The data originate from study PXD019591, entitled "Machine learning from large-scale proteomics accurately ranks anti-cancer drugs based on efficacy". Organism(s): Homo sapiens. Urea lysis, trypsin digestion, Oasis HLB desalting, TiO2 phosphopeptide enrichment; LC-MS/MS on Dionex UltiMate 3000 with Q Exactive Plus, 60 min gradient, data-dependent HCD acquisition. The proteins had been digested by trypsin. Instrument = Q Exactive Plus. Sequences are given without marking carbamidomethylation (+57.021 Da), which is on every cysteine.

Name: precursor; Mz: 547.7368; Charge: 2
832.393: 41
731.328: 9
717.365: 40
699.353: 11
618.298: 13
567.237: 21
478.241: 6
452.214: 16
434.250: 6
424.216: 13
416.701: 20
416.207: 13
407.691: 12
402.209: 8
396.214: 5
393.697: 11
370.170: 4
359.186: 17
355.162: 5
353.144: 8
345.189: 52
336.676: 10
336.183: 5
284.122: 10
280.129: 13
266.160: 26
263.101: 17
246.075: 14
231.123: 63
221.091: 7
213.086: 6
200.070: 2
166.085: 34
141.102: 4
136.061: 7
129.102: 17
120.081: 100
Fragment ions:
120.081,imm F
166.085,y1
213.086,int PD
263.101,y2-17
266.160,b2
280.129,y2
284.122,int PDA
359.186,b7-98(2+)
416.207,b8-98(2+)
478.241,b4
618.298,b6-98
717.365,b7-98
731.328,y7-98
Potential peptides: {"KHPDAS(ph)VNF": "99%"}
Molecular formula: C45H68N13O17P
Calculated mass: 1093.4594 Da
Share of listed intensity explained: 46%
Bond coverage: 4 of 8
Source protein: High mobility group protein B1 (HMGB1, P09429)
Precursor neutral mass: 1093.459 Da